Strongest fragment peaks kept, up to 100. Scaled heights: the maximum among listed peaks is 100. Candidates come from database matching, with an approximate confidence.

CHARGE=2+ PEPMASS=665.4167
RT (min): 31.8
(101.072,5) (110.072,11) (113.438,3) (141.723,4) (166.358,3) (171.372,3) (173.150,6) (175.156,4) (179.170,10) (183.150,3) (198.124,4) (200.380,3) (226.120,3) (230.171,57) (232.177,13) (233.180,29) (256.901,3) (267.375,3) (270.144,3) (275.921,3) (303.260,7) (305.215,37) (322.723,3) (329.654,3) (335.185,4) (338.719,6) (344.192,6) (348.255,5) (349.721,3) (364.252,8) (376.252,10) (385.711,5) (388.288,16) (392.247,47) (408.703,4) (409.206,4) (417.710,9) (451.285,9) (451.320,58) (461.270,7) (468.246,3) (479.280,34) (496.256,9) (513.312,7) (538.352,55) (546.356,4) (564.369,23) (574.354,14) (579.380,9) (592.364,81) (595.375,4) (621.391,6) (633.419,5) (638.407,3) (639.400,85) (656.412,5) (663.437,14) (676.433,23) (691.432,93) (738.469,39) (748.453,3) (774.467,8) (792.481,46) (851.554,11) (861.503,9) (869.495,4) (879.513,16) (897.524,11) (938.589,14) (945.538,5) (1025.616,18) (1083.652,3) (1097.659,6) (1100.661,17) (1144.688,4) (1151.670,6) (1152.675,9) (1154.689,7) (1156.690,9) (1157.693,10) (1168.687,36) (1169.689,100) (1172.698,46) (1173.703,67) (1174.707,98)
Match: (+304.21)-SSLVTSK(+304.21) [99%]
Modified residues: a TMTpro tag on the N-terminus and a TMTpro tag on K7
Elemental formula: C46[13C]14H106N10[15N]4O18
Calculated mass: 1328.8161 Da
Precursor mass error: +2.1 ppm
Explained intensity: 48%
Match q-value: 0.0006
Protein match: Alpha-endosulfine (ENSA, O43768)
Protein positions: 108-114
Taxon: Homo sapiens
Order not fixed by the main ion series: none
Identified fragments: 305.215 is cleaved tag, 364.252 is a1, 392.247 is b1, 451.285 is a2, 451.320 is y1, 461.270 is b2-H2O, 479.280 is b2, 538.352 is y2, 564.369 is a3, 574.354 is b3-H2O, 592.364 is b3, 621.391 is y3-H2O, 639.400 is y3, 656.412 is prec-H2O 2+, 663.437 is a4, 691.432 is b4, 738.469 is y4, 774.467 is b5-H2O, 792.481 is b5, 851.554 is y5, 861.503 is b6-H2O, 879.513 is b6, 938.589 is y6

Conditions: The material is from Homo sapiens. Experimental condition: material: cells; health: childhood B cell precursor acute lymphoblastic leukemia; extract: soluble protein after heat treatment; fraction: 56. Cleaved with trypsin. Data were collected with HCD fragmentation on Q Exactive HF.